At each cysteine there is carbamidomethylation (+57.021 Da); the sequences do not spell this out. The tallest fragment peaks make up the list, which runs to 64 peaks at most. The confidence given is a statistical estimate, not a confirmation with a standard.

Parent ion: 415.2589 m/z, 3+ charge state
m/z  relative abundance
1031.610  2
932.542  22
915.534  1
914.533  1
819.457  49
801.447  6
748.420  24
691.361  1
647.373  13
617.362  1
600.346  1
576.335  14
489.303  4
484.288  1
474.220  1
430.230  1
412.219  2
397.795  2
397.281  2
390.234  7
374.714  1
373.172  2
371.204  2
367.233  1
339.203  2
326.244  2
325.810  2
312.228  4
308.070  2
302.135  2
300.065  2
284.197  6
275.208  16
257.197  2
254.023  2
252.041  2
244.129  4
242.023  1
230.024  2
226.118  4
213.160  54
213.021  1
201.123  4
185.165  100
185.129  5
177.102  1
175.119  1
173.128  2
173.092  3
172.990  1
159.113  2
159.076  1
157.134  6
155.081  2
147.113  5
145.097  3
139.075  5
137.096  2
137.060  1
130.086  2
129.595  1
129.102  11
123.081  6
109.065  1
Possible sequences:
1. VLVLATASVDKK - 0.99
Chemical formula: C56H102N14O17; Calculated mass: 1242.7547 Da; Precursor mass error: +0.1 ppm; Matched intensity: 87%; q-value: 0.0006; Observed mass: 1242.755 Da; Termini: one end was not made by the enzyme
Peak labels: 185.165 -> a2, 213.160 -> b2, 819.457 -> y8, 748.420 -> y7, 932.542 -> y9, 275.208 -> y2, 576.335 -> y5, 647.373 -> y6, 129.102 -> y1-18, 390.234 -> y3, 801.447 -> y8-18, 284.197 -> int. VLA, 157.134 -> int. LA-28, 185.129 -> int. LA, 147.113 -> y1, 244.129 -> int. DK, 489.303 -> y4, 312.228 -> b3, 173.092 -> int. AT, 145.097 -> int. AT-28, 130.086 -> y1-17, 326.244 -> int. LVL, 1031.610 -> y10, 397.281 -> int. LVLA, 257.197 -> y2-18, 373.172 -> int. ASVD, 302.135 -> int. SVD, 155.081 -> int. AT-18, 374.714 -> y7^2, 430.230 -> int. SVDK, 915.534 -> y9-18 13C, 129.595 -> y2-17^2, 914.533 -> y9-18, 159.076 -> int. AS

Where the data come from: Taxon: Nicotiana benthamiana. Proteins were subjected to digestion with trypsin. The software merged each recognised isotope cluster into one peak at charge 1.